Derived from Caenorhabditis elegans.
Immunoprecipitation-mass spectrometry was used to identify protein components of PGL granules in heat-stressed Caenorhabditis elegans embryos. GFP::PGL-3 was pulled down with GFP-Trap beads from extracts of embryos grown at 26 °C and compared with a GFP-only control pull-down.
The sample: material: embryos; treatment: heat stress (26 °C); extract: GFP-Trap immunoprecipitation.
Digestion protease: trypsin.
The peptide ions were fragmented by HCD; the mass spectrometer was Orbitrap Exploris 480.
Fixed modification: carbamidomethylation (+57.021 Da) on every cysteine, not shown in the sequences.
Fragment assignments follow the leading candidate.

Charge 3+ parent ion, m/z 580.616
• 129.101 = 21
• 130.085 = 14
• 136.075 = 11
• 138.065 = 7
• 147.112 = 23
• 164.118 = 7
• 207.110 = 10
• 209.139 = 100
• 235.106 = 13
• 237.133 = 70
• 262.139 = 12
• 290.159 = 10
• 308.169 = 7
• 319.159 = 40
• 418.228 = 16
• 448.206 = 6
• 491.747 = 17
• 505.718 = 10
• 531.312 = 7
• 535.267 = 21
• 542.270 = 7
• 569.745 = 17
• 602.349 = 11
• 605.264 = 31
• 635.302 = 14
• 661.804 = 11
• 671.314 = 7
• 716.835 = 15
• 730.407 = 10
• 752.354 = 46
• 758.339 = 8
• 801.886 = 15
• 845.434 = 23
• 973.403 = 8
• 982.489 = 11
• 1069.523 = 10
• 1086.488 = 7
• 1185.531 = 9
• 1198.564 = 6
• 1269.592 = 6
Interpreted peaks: 147.112 is y1 +K | 262.139 is y2 +D | 319.159 is y3 +G | 418.228 is y4 +V | 531.312 is y5 +L | 602.349 is y6 +A | 730.407 is y7 +Q | 845.434 is y8 +D | 982.489 is y9 +H | 491.747 is y9^2 | 1069.523 is y10 +S | 535.267 is y10^2 | 1198.564 is y11 +E | 1269.592 is y12 +A | 635.302 is y12^2 | 716.835 is y13^2 +Y | 752.354 is y14^2 +A | 801.886 is y15^2 +V | 237.133 is b2 +HV | 308.169 is b3 +A | 542.270 is b5 +YA | 671.314 is b6 +E | 758.339 is b7 +S | 448.206 is b8^2 +H | 505.718 is b9^2 +D | 569.745 is b10^2 +Q | 605.264 is b11^2 +A | 661.804 is b12^2 +L | 129.101 is y1-H2O | 130.085 is y1-NH3 | 290.159 is b3-H2O | 209.139 is a2 | 207.110 is int. AY-CO | 235.106 is int. AY | 136.075 is Y immonium
Interpretation: HVAYAESHDQALVGDK - 0.99
Elemental formula: C75H114N22O26
Calculated mass: 1738.8275 Da
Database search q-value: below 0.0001
Protein match: 1,4-alpha-glucan branching enzyme (CELE_T04A8.7, Q22137)
Taxon: Caenorhabditis elegans
Neutral mass: 1738.826 Da
Residues whose order the peaks leave open: none